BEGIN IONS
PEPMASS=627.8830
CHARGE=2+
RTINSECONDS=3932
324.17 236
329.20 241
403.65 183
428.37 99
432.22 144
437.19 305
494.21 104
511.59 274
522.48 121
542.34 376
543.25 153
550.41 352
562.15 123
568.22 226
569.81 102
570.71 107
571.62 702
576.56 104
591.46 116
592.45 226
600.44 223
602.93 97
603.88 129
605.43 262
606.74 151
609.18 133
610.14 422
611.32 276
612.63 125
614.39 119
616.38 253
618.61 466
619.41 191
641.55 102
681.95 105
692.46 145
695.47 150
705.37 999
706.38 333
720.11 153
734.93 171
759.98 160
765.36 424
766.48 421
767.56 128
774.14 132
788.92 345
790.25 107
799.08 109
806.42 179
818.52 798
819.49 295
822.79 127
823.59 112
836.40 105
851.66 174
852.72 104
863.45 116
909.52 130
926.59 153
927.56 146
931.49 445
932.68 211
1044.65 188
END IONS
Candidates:
1. LPIILYNVPGR, near certain, 99%
Modifications: none | Formula: C60H99N15O14 | Precursor mass error: +1.5 ppm | Matched intensity: 46% | Cleavages seen: 8 of 10 | Order taken from the database: P9-R11
Peaks accounted for: 329.20 y(3); 428.37 y(4); 542.34 y(5); 705.37 y(6); 818.52 y(7); 931.49 y(8); 1044.65 y(9); 571.62 y(10)(2+); 324.17 b(3); 437.19 b(4); 550.41 b(5); 926.59 b(8); 695.47 b(6)-18; 909.52 b(8)-17; 618.61 precursor-18(2+); 543.25 y(5) iso1; 706.38 y(6) iso1; 819.49 y(7) iso1; 932.68 y(8) iso1

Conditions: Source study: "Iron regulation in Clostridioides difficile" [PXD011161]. Sample from Clostridioides difficile 050-P50-2011. Experimental condition: material: cells (cytoplasmic proteome); genotype: wild type; treatment: low iron; dose: 0.2 µM iron; time: exponential growth phase; medium: Clostridium difficile minimal medium (CDMM). Enzyme used for proteolysis: trypsin. For these measurements the instrument was LTQ Orbitrap Elite and fragmentation was done by CID. Expect fragment mass errors of up to 0.5 m/z.